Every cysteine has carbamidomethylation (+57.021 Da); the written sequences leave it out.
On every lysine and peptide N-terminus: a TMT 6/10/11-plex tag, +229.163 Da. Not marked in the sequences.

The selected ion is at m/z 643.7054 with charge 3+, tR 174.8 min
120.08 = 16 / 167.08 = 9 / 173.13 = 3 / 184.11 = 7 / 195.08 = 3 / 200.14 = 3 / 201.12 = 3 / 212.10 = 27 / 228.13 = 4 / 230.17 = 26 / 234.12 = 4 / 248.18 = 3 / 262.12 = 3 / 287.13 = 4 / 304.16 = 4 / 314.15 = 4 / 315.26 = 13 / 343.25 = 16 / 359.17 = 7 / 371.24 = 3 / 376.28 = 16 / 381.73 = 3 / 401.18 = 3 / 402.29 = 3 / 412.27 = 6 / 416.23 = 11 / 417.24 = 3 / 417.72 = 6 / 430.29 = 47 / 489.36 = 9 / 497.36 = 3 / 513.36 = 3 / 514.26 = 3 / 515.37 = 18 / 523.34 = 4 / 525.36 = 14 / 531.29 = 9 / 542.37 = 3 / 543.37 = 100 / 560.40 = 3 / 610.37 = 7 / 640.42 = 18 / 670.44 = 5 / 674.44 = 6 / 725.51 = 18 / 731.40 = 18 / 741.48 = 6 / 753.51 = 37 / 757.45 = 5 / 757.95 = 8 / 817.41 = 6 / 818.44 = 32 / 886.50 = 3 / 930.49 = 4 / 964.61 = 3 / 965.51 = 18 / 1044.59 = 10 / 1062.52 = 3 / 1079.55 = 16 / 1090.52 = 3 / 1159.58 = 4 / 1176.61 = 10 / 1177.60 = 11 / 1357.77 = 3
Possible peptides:
#1 ISLPLPNFSSLNLRE - 99%
Modifications: only the fixed ones
Calculated mass: 1928.0934 Da
Error: +0.5 ppm
Matched intensity: 78%
Protein: Vimentin (VIM, P08670)
Observed mass: 1928.094 Da
Cleavage: one end was not made by the enzyme
Order taken from the database: S10-L11, R14-E15
Annotated peaks:
ion	m/z
imm F	120.08
SL-CO internal	173.13
PN-CO internal	184.11
LN-CO internal	200.14
SL internal	201.12
PN internal	212.10
LN internal	228.13
tag ion	230.17
NF-CO internal	234.12
NF internal	262.12
y2-NH3	287.13
y2	304.16
a1	315.26
b1	343.25
PNF internal	359.17
a2	402.29
b2-H2O	412.27
y3	417.24
b2	430.29
y4-NH3	514.26
a3	515.37
b3-H2O	525.36
y4	531.29
b3	543.37
b4	640.42
a5	725.51
y6	731.40
b5	753.51
y7	818.44
b7	964.61
y8	965.51
y9-NH3	1062.52
y9	1079.55
y10-NH3	1159.58
y10	1176.61
y10 iso1	1177.60

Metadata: Derived from Homo sapiens. Proteogenomic study of lung adenocarcinoma in never-smokers lacking EGFR and ALK alterations, integrating genome, transcriptome and TMT-based proteome and phosphoproteome of tumors and adjacent normal tissue. Tumors were classified into proliferation, immune, angiogenesis and metabolism subgroups with distinct outcomes. Each run is one high-pH fraction of a TMT 10-plex set mixing several patients' samples. Enzyme: trypsin. Spectra were recorded on Q Exactive using HCD fragmentation.